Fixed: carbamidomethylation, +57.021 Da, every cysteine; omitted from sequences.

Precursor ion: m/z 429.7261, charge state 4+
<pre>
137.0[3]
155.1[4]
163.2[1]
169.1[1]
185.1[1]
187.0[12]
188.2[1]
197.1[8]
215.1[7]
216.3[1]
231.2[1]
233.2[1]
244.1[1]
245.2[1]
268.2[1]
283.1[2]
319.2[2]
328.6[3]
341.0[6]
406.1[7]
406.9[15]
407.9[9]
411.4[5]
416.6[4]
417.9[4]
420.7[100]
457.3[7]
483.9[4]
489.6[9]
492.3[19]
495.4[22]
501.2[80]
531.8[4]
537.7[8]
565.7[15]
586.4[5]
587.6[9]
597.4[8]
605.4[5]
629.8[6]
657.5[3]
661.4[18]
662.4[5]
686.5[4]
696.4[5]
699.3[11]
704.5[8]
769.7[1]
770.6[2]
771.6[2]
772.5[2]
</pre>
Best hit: DVNEQFSER[Label:13C(6)15N(4)]PIHVK[Label:13C(6)15N(2)]
Chance of being right: 0.75
Alternative assignments: something unlisted, 0.25
Precursor neutral mass: 1714.875 Da
Ion assignments:
- 155.1: y1+
- 492.3: y8++
- 565.7: y9++
- 420.7: y10+++
- 501.2: y12+++
- 215.1: b2+
- 586.4: b5+
- 495.4: y12-H2O+++
- 197.1: b2-H2O+
- 187.0: a2+

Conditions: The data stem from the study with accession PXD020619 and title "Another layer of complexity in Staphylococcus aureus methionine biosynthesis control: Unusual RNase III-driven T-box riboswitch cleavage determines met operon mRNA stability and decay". Source organism: Staphylococcus aureus subsp. aureus str. Newman. The sample: strain: Newman; material: cells; medium: chemically defined medium without methionine; treatment: methionine addition after methionine deprivation; dose: 10 mM methionine. Proteolysis: trypsin. Fragment masses are of low resolution, good to about 0.5 m/z.